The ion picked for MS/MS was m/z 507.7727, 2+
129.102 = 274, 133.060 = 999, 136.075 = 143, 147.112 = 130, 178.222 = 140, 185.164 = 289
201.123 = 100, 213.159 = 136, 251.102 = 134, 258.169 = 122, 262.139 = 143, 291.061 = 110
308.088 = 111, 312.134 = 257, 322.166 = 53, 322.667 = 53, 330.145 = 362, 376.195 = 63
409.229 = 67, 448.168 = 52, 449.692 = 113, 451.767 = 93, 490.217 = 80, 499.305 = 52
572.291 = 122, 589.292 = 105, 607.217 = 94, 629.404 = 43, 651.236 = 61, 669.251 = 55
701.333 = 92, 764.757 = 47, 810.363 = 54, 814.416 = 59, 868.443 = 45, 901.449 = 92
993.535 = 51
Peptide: ISIEYPHR 90%
PTMs: none; Theoretical neutral mass: 1013.5294 Da; Intensity explained: 13%; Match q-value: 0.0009; From protein: Glycerol-3-phosphate dehydrogenase (MSMEG_1736, A0QT70); Protein's organism: Mycolicibacterium smegmatis; Order not shown by the fragments: P6-R8
Assignments:
409.229  y(3)
572.291  y(4)
701.333  y(5)
814.416  y(6)
901.449  y(7)
201.123  b(2)
136.075  imm(Y)

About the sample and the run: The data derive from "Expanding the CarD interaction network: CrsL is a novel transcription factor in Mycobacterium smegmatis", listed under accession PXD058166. In terms of species, the sample is from Mycolicibacterium smegmatis. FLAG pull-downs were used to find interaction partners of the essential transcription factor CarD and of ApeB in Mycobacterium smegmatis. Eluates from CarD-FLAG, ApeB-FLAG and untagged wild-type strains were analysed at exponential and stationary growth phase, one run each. Experimental condition: material: cells; genotype: CarD-FLAG; treatment: anhydrotetracycline induction; dose: 1 ng/mL anhydrotetracycline; time: stationary phase (24 h); medium: Middlebrook 7H9 with 0.2% glycerol and 0.05% Tween 80; extract: anti-FLAG immunoprecipitation eluate. The protease used was trypsin. For these measurements the instrument was Orbitrap Fusion Lumos and fragmentation was done by HCD.